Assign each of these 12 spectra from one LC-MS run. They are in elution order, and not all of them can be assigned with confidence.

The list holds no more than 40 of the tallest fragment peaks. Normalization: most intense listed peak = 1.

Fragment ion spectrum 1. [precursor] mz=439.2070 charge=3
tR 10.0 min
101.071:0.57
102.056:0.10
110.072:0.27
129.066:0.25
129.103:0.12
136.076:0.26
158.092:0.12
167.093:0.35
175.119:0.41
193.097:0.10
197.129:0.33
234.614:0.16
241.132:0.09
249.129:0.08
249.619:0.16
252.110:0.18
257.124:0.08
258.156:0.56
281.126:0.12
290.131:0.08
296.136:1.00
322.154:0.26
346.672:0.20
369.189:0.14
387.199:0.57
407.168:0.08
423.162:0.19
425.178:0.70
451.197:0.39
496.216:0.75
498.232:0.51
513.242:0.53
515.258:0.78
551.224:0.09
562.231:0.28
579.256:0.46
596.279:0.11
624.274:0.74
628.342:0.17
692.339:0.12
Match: TH[Carbamidomethyl]EAQIQEM[Oxidation]R - 45%; alternatively [Carbamidomethyl]-THEAQIQEM[Oxidation]R - 30%; alternatively something else - 25%
The peaks do not settle the modification site.
Peak identities under the best match: {"101.07": "Imm-Q", "102.06": "Imm-E", "110.07": "Imm-H", "158.09": "y1-NH3", "175.12": "y1", "258.16": "y2-CH4SO", "281.13": "y4-H2O^2", "290.13": "y4^2", "296.14": "b2", "322.15": "y2", "346.67": "y5^2", "387.20": "y3-CH4SO", "407.17": "b3-H2O", "425.18": "b3", "451.20": "y3", "496.22": "b4", "515.26": "y4-CH4SO", "562.23": "y4-NH3", "579.26": "y4", "596.28": "a5", "624.27": "b5", "628.34": "y5-CH4SO", "692.34": "y5"}

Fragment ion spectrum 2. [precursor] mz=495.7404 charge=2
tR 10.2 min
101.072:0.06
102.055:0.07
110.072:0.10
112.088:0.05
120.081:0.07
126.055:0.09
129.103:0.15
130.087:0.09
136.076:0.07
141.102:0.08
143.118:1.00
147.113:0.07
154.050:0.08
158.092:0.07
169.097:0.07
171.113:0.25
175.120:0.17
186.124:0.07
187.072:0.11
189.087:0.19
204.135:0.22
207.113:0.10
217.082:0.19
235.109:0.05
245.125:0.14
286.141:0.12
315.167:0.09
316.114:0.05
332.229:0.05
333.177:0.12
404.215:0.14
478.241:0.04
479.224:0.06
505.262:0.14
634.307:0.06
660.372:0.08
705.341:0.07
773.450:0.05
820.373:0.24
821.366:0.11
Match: AVDAETAE[Carbamidomethyl]K - 75%; alternatively something else - 25%
Peak identities: {"102.06": "Imm-E", "129.10": "y1-H2O", "130.09": "y1-NH3", "143.12": "a2", "147.11": "y1", "171.11": "b2", "187.07": "internal-DA", "286.14": "b3", "315.17": "y2-H2O", "316.11": "internal-DAE", "333.18": "y2", "404.22": "y3", "505.26": "y4", "634.31": "y5", "705.34": "y6", "820.37": "y7"}

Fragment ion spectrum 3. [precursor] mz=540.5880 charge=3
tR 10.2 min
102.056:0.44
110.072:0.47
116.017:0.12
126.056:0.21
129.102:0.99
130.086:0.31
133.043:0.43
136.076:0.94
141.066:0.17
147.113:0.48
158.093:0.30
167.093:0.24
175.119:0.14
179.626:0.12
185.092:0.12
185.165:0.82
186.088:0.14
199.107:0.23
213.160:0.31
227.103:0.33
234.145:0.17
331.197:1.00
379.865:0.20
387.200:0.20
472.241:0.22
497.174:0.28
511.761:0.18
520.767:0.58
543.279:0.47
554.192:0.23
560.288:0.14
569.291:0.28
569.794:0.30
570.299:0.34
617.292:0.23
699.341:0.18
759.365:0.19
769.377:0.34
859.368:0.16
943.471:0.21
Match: NAEQHQAAPEPDPSK as its M+1 isotope - 90%
Elemental formula: C67H103N21O26
Monoisotopic mass: 1617.7383 Da
Explained intensity: 39%
Backbone bonds with an ion: 6 of 14
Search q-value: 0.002
Taxon: Pteropus alecto
Peak identities: {"102.06": "Imm-E", "110.07": "Imm-H", "129.10": "y1-H2O", "130.09": "y1-NH3", "147.11": "y1", "158.09": "a2", "186.09": "b2", "234.15": "y2", "331.20": "y3", "543.28": "y5", "769.38": "y7"}

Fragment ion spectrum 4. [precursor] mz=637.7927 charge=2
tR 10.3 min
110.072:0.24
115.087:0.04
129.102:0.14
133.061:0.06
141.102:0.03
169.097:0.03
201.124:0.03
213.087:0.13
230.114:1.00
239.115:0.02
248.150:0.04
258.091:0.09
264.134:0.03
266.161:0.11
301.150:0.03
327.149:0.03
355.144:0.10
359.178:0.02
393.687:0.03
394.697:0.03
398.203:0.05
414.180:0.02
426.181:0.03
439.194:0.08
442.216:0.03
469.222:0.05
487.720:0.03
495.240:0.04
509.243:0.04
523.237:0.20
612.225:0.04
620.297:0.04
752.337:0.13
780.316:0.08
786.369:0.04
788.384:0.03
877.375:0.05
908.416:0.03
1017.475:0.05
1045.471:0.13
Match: unknown

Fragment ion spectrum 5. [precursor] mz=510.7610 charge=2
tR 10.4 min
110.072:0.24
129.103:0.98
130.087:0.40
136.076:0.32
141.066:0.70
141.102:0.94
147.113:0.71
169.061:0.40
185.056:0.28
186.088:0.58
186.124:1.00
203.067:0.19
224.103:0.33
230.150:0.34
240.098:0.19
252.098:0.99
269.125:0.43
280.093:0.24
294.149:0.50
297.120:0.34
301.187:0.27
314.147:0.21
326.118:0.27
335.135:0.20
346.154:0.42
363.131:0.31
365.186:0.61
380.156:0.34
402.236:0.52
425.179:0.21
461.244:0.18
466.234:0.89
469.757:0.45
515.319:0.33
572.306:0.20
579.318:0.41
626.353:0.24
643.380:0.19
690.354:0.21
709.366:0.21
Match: [Carbamidomethyl]-QQQLTAM[Oxidation]K - 80%; alternatively something else - 20%
Peak identities: {"129.10": "y1-H2O", "130.09": "y1-NH3", "147.11": "y1", "186.09": "b1", "230.15": "y2-CH4SO", "294.15": "y2", "297.12": "b2-NH3", "301.19": "y3-CH4SO", "314.15": "b2", "365.19": "y3", "402.24": "y4-CH4SO", "425.18": "b3-NH3", "466.23": "y4", "515.32": "y5-CH4SO", "579.32": "y5", "643.38": "y6-CH4SO", "690.35": "y6-NH3", "709.37": "b6-H2O"}

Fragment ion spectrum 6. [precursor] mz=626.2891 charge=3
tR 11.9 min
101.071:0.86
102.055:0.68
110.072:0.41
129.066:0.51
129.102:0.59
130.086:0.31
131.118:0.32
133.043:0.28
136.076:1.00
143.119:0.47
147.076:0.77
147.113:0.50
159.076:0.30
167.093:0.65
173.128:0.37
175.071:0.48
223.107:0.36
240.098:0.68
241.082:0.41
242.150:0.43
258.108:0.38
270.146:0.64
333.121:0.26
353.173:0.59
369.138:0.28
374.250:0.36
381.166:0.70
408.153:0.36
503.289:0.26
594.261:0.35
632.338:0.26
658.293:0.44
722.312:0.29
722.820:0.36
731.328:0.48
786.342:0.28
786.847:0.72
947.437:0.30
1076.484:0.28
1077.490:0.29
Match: SSLQEQQEEE[Carbamidomethyl]EEARK - 35%; alternatively SSLQEQQEE[Carbamidomethyl]EEEARK - 35%; alternatively something else - 30%
The peaks do not settle the modification site.
Peak identities under the best match: {"101.07": "Imm-Q", "102.06": "Imm-E", "129.10": "y1-H2O", "130.09": "y1-NH3", "147.08": "a2", "147.11": "y1", "175.07": "b2", "270.15": "b3-H2O", "374.25": "y3", "503.29": "y4", "594.26": "y9-NH3^2", "632.34": "y5", "658.29": "y10-NH3^2", "722.31": "y11-H2O^2", "722.82": "y11-NH3^2", "731.33": "y11^2", "786.34": "y12-H2O^2", "786.85": "y12-NH3^2", "947.44": "y7", "1076.48": "y8", "1077.49": "y8 13C"}

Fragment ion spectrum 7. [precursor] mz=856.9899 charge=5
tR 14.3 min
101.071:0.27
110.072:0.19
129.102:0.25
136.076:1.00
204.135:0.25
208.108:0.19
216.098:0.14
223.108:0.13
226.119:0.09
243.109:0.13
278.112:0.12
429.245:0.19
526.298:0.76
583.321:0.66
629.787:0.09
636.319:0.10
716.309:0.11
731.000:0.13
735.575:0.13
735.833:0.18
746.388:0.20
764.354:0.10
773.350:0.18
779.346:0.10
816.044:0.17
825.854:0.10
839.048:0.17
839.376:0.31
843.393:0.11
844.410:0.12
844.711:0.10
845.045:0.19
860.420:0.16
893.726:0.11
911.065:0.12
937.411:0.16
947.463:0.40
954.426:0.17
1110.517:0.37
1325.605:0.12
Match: QPHGGQQKPSYGSGYQSHPGQQQSYNQSQYSNYGPPQGK as its M+1 isotope - 85%; alternatively something else - 15%
Elemental formula: C184H263N57O63
Monoisotopic mass: 4278.9128 Da
Explained intensity: 70%
Backbone bonds with an ion: 10 of 38
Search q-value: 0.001
Taxon: Pteropus alecto
Peak identities: {"101.07": "a1", "110.07": "Imm-H", "129.10": "y1-H2O", "136.08": "Imm-Y", "204.14": "y2", "208.11": "b2-H2O", "216.10": "internal-QS", "226.12": "b2", "243.11": "internal-NQ", "278.11": "internal-YN", "429.25": "y4", "526.30": "y5", "583.32": "y6", "716.31": "b7-NH3", "746.39": "y7", "843.39": "y8-NH3", "844.41": "b8-NH3", "860.42": "y8", "947.46": "y9", "954.43": "b18-NH3^2", "1110.52": "y10", "1325.61": "y12"}

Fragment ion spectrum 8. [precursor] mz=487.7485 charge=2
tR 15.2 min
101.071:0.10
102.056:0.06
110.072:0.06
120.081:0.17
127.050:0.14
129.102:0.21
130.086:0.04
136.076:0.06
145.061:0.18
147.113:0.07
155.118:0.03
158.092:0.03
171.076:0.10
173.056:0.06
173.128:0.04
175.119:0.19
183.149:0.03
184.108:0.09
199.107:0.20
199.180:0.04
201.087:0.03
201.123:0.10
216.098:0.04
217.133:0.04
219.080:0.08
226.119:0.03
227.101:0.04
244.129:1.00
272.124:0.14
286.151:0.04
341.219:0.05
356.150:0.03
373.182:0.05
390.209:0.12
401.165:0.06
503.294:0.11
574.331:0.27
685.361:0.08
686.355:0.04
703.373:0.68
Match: [Carbamidomethyl]-DVEALSQR - 80%; alternatively D[Carbamidomethyl]VEALSQR - 10%
The peaks do not settle the modification site.
Taxon: Pteropus alecto
Peak identities under the best match: {"101.07": "Imm-Q", "102.06": "Imm-E", "145.06": "a1", "158.09": "y1-NH3", "173.06": "b1", "173.13": "internal-LS-CO", "175.12": "y1", "201.09": "internal-EA", "201.12": "internal-LS", "216.10": "internal-SQ", "244.13": "a2", "272.12": "b2", "286.15": "y2-NH3", "373.18": "y3-NH3", "390.21": "y3", "401.17": "b3", "503.29": "y4", "574.33": "y5", "685.36": "y6-H2O", "703.37": "y6"}

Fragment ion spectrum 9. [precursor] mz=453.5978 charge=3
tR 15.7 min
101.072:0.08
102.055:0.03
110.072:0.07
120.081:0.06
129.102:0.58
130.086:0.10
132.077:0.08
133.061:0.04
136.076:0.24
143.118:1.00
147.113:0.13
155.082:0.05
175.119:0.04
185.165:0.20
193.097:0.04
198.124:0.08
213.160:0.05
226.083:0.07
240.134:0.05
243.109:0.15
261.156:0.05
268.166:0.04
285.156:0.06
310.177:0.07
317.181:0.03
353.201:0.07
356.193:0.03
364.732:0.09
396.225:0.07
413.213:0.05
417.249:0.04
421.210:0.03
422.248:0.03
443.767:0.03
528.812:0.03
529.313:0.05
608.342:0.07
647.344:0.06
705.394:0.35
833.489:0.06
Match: [Carbamidomethyl]-LNQLKPGLQYK - 75%; alternatively something else - 25%
Peak identities: {"101.07": "Imm-Q", "129.10": "y1-H2O", "130.09": "y1-NH3", "136.08": "Imm-Y", "143.12": "a1", "147.11": "y1", "155.08": "internal-PG", "243.11": "internal-NQ", "268.17": "internal-PGL", "285.16": "b2", "310.18": "y2", "353.20": "y6^2", "356.19": "internal-NQL", "396.23": "b7-NH3^2", "413.21": "b3", "417.25": "y7^2", "421.21": "y3-NH3", "608.34": "y5", "705.39": "y6", "833.49": "y7"}

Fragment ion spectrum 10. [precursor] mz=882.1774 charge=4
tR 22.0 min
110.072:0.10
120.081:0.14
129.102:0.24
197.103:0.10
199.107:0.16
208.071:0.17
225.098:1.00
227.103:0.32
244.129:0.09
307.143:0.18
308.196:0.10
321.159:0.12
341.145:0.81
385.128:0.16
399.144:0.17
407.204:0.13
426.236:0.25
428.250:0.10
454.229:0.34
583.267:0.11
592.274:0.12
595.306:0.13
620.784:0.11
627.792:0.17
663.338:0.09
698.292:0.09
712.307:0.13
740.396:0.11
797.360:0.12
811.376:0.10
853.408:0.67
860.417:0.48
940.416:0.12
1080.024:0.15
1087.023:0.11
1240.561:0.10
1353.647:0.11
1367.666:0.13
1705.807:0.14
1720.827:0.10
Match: no confident match

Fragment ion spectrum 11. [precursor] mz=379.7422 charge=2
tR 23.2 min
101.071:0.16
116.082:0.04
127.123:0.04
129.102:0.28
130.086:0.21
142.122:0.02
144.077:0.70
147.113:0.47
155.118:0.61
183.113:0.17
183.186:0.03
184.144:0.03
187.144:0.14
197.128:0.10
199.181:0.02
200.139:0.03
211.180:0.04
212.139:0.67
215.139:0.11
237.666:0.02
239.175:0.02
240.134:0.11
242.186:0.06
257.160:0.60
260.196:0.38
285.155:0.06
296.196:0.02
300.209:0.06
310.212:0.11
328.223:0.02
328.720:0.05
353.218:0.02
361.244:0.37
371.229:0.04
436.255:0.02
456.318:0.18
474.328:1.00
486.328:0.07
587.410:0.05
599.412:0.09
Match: [Carbamidomethyl]-GLGITIK - 25%; alternatively [Carbamidomethyl]-GLGITLK - 25%; alternatively something else - 50%
Leucine and isoleucine cannot be told apart here.
Peak identities under the best match: {"129.10": "y1-H2O", "130.09": "y1-NH3", "147.11": "y1", "187.14": "internal-IT-CO", "197.13": "internal-IT-H2O", "200.14": "a2", "215.14": "internal-IT", "237.67": "y4^2", "242.19": "y2-H2O", "257.16": "a3", "260.20": "y2", "285.16": "b3", "310.21": "internal-ITI-H2O", "328.22": "internal-ITI", "361.24": "y3", "371.23": "precursor-NH3^2", "456.32": "y4-H2O", "474.33": "y4"}

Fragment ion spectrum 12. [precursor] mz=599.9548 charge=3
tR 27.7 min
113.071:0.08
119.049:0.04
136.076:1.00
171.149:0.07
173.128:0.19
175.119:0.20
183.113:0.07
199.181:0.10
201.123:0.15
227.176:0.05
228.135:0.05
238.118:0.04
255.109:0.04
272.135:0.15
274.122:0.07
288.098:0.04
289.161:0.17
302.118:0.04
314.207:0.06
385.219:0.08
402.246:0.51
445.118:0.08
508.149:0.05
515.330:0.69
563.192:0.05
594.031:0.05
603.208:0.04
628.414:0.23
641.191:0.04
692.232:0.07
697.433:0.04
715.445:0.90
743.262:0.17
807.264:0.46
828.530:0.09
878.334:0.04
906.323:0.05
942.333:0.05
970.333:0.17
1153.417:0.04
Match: [Carbamidomethyl]-M[Oxidation]PC[Carbamidomethyl]TEDYLSLILNR - 70%; alternatively something else - 30%
Peak identities: {"136.08": "Imm-Y", "173.13": "internal-LS-CO", "175.12": "y1", "183.11": "internal-LS-H2O", "199.18": "internal-LI-CO", "201.12": "internal-LS", "227.18": "internal-LI", "228.14": "internal-LN", "238.12": "b2-CH4SO", "272.14": "y2-NH3", "274.12": "a2", "289.16": "y2", "302.12": "b2", "314.21": "internal-LSL", "385.22": "y3-NH3", "402.25": "y3", "515.33": "y4", "563.19": "b4", "603.21": "internal-PC[Carbamidomethyl]TED", "628.41": "y5", "692.23": "b5", "697.43": "y6-H2O", "715.45": "y6", "743.26": "b6-CH4SO", "807.26": "b6", "828.53": "y7", "906.32": "b7-CH4SO", "942.33": "a7", "970.33": "b7"}

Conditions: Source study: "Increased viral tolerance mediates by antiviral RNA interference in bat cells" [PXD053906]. Species: Pteropus alecto. Conditions of this sample: strain: PaKi (bat kidney cell line); material: cell lysate immunoprecipitate; treatment: Sindbis virus (SINV-GFP) infection; dose: MOI 0.5; time: 24 h post infection; extract: J2 anti-dsRNA antibody pull-down. Proteins were proteolysed with trypsin. Spectra from Q Exactive HF, fragmentation method HCD.